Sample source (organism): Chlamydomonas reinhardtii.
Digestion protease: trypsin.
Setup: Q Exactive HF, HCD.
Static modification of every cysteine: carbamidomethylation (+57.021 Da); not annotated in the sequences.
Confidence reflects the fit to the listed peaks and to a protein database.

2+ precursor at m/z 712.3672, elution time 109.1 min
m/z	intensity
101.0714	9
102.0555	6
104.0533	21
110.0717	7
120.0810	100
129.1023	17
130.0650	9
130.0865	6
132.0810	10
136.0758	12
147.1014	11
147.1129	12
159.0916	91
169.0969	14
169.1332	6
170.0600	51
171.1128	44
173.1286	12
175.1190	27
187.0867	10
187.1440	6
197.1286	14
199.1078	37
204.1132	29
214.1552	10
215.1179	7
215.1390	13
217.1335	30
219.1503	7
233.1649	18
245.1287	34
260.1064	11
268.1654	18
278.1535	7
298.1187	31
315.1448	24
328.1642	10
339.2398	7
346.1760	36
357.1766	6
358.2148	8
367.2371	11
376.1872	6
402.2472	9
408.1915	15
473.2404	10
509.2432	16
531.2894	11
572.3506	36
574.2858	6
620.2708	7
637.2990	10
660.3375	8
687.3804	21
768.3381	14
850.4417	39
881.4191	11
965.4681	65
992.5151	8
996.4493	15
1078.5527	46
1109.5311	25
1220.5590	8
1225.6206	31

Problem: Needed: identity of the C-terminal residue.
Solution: The residue is arginine (R).

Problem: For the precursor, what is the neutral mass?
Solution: Applying (m/z − 1.00728) × 2 yields 1422.720 Da.

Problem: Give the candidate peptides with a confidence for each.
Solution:
1) TPFLDYDAVQVR (near certain, 99%)

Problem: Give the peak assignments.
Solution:
| m/z | ion |
|---|---|
| 101.0714 | immonium Q |
| 120.0810 | immonium F |
| 136.0758 | immonium Y |
| 171.1128 | a2 |
| 175.1190 | y1 |
| 199.1078 | b2 |
| 217.1335 | int PF-28 |
| 245.1287 | int PF |
| 328.1642 | b3-18 |
| 346.1760 | b3 |
| 358.2148 | int PFL |
| 376.1872 | int FLD |
| 402.2472 | y3 |
| 473.2404 | int PFLD |
| 572.3506 | y5 |
| 574.2858 | b5 |
| 687.3804 | y6 |
| 850.4417 | y7 |
| 965.4681 | y8 |
| 1078.5527 | y9 |
| 1225.6206 | y10 |
Probable co-eluting peptide: WQLDLMQTCTK/2 at m/z 712.34, with y1 147.1129, b2 315.1448, y3 408.1915, y5 637.2990, y6 768.3381, y7 881.4191, y8 996.4493, y9 1109.5311